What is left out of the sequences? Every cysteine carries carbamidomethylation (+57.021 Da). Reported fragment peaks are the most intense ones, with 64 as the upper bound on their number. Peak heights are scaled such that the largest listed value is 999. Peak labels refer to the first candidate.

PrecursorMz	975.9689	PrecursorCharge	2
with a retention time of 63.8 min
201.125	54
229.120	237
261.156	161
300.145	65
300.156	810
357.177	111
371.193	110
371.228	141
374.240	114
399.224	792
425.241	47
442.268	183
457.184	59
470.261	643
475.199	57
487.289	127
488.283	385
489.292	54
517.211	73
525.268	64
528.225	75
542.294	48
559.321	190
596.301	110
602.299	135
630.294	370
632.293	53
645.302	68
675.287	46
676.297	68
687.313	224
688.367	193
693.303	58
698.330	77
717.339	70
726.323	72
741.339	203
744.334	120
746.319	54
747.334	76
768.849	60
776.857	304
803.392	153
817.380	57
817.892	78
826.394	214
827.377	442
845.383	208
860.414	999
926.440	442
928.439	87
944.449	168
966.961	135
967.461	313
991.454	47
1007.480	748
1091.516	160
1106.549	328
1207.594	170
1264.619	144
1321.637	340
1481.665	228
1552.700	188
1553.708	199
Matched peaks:
* 261.156 = y2 +NK
* 374.240 = y3 +L
* 488.283 = y4 +N
* 559.321 = y5 +A
* 688.367 = y6 +E
* 803.392 = y7 +D
* 860.414 = y8 +G
* 1007.480 = y9 +F
* 1106.549 = y10 +V
* 1207.594 = y11 +T
* 1264.619 = y12 +G
* 1321.637 = y13 +G
* 1481.665 = y14 +C
* 741.339 = y14++
* 1552.700 = y15 +A
* 776.857 = y15++
* 826.394 = y16++ +V
* 229.120 = b2 +DI
* 300.156 = b3 +A
* 399.224 = b4 +V
* 470.261 = b5 +A
* 630.294 = b6 +C
* 687.313 = b7 +G
* 744.334 = b8 +G
* 845.383 = b9 +T
* 944.449 = b10 +V
* 1091.516 = b11 +F
* 542.294 = y5-NH3
* 817.380 = y16-H2O++
* 726.323 = b8-H2O
* 827.377 = b9-H2O
* 926.440 = b10-H2O
* 201.125 = a2
* 371.228 = a4
* 442.268 = a5
* 602.299 = a6
* 966.961 = precursor-H2O++
* 967.461 = precursor-NH3++
* 1553.708 = y15 isotope
Candidate: DIAVACGGTVFGDEANLNK
Estimated confidence: 99%
Mods: only the fixed ones
Chemical formula: C82H131N23O30S
Monoisotopic mass: 1949.9153 Da

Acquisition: Source organism: Adineta vaga. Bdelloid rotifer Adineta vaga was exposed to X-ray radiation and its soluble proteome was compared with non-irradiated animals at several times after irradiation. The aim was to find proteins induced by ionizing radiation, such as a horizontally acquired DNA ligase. Sample details: material: whole animal soluble protein extract. The protease used was trypsin. MS/MS acquired on timsTOF Pro.